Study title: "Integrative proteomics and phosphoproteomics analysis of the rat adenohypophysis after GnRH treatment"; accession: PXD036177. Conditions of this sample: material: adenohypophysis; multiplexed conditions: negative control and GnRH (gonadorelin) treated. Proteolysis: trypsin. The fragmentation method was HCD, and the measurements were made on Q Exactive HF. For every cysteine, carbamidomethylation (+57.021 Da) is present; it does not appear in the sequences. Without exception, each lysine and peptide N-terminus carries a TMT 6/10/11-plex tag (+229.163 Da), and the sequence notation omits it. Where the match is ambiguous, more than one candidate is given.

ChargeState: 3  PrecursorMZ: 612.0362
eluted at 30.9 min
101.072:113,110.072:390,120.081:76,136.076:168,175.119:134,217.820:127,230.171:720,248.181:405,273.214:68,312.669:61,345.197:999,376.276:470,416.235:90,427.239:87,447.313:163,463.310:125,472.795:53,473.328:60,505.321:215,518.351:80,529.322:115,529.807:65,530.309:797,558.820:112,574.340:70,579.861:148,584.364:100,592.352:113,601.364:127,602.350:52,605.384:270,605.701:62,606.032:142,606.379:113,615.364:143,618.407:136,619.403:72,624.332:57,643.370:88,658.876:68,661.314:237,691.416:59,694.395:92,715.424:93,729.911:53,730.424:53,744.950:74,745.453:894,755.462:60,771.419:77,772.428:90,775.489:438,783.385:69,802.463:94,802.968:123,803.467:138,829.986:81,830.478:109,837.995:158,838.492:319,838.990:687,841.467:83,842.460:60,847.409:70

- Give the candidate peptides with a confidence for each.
  N[Deamidated]LKEDGISAAK
P(correct): 99%

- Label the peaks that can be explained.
  tag ion at 230.171; b1 at 345.197; y1 at 376.276; y2 at 447.313; b4^2 at 472.795; y3 at 518.351; b5^2 at 530.309; b6^2 at 558.820; y4 at 605.384; p-H2O^3 at 606.032; b7^2 at 615.364; b8^2 at 658.876; b9^2 at 694.395; internal-LKED at 715.424; b10^2 at 729.911; y10^2 at 745.453; y6 at 775.489

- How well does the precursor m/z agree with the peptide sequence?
  Theoretical m/z = 612.0345, thus error = +2.8 ppm.

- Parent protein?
  Guanine nucleotide-binding protein G(o) subunit alpha (Gnao1, P59215), residues 22 to 32.

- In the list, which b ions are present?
  b1, b4, b5, b6, b7, b8, b9 and b10.